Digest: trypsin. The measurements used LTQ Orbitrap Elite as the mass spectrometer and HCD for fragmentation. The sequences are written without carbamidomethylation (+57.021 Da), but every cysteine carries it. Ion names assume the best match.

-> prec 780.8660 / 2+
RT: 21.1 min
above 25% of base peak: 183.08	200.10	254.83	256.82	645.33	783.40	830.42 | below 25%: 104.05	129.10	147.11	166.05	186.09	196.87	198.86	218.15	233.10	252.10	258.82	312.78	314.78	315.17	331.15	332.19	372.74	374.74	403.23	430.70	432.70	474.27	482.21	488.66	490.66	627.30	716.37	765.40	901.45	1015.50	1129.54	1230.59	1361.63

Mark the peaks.
y1 (147.11); y2 (218.15); y3 (332.19); y4 (403.23); y5 (474.27); y7 (645.33); y8 (716.37); y9 (830.42); y10 (901.45); y11 (1015.50); y12 (1129.54); y13 (1230.59); y14 (1361.63); b2 (200.10); b3 (331.15); y1-18 (129.10); y3-17 (315.17); b2-17 (183.08); internal NA (186.09); internal MT (233.10); Imm-M (104.05)

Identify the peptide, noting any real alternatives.
AQMTNNANAGNAANAK (very high, 99%)

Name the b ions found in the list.
b2 and b3.

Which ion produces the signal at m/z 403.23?
The peak at m/z 403.23 comes from y4, that is, the last 4 residues (ANAK), charge 1+.

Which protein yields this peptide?
Rab family GTPase (YPT1, Q5AI00), residues 171 to 186.

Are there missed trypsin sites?
No, none.